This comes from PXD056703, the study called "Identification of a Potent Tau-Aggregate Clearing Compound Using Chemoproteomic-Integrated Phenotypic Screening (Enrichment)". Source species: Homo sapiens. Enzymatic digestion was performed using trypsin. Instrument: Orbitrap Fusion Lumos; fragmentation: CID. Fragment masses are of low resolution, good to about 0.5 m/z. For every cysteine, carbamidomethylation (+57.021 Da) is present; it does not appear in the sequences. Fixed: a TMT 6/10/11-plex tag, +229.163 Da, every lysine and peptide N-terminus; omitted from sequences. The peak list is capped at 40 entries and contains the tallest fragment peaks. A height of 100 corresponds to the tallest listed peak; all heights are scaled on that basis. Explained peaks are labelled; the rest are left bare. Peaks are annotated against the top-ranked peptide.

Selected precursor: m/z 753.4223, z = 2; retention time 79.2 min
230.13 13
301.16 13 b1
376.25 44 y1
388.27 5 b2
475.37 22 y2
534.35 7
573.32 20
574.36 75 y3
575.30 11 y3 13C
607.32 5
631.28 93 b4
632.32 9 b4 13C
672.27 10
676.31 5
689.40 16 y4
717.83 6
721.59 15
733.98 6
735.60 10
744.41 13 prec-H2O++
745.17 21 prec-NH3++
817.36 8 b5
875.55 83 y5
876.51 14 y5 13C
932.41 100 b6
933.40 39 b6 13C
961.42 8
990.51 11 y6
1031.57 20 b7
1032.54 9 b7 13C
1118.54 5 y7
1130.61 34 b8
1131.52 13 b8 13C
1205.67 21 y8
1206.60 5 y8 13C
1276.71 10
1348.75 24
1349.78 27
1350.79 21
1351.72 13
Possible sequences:
#1 ASQDWDVVK	secure
Modifications: only the fixed ones
Calculated monoisotopic mass: 1504.8291 Da
Error: +0.6 ppm
Bonds covered: 8 of 8
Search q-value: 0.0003
Neutral mass: 1504.830 Da